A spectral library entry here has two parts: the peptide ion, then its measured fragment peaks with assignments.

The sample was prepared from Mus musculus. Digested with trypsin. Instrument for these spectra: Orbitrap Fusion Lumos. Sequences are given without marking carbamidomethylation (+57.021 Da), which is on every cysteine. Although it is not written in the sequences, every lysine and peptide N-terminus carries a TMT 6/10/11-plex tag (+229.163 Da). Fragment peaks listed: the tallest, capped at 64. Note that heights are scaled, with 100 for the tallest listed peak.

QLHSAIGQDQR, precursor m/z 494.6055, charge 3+
110.071:64 = imm(H); 112.087:3 = imm(R-NH3); 116.070:3; 156.076:3; 157.133:2; 158.092:7 = y1-NH3+;
169.061:2; 171.076:3; 175.119:21 = y1+; 179.092:3; 186.087:5 = int(GQ); 188.159:3;
225.097:4 = int(HS); 230.170:31 = tag ion; 232.140:5; 244.092:7 = int(QD); 247.196:5; 251.113:2;
267.156:2; 268.140:6; 284.088:3; 285.167:7 = y2-H2O+; 286.151:19 = y2-NH3+; 296.135:3 = int(HSA);
301.114:6 = int(GQD); 303.177:95 = y2+; 303.191:3; 313.695:3; 326.145:2; 330.233:20 = a1+;
334.208:12; 357.225:4; 357.244:2; 358.228:100 = b1+; 376.275:3; 401.177:4 = y3-NH3+;
443.317:19 = a2+; 470.308:3; 471.312:88 = b2+; 511.282:2; 539.277:2; 546.262:3 = y4+;
563.349:2; 568.246:2; 580.376:100 = a3+; 586.258:6 = y5-NH3+; 588.355:4; 603.284:42 = y5+;
608.371:56 = b3+; 649.398:11; 659.393:2; 677.392:58 = b4-H2O+; 695.403:44 = b4+; 716.368:21 = y6+;
720.435:29; 748.430:19 = b5-H2O+; 756.409:2; 766.440:13 = b5+; 787.404:14 = y7+; 831.447:5;
874.436:17 = y8+; 987.536:3; 987.578:7; 987.623:5
How sure: firm, 99%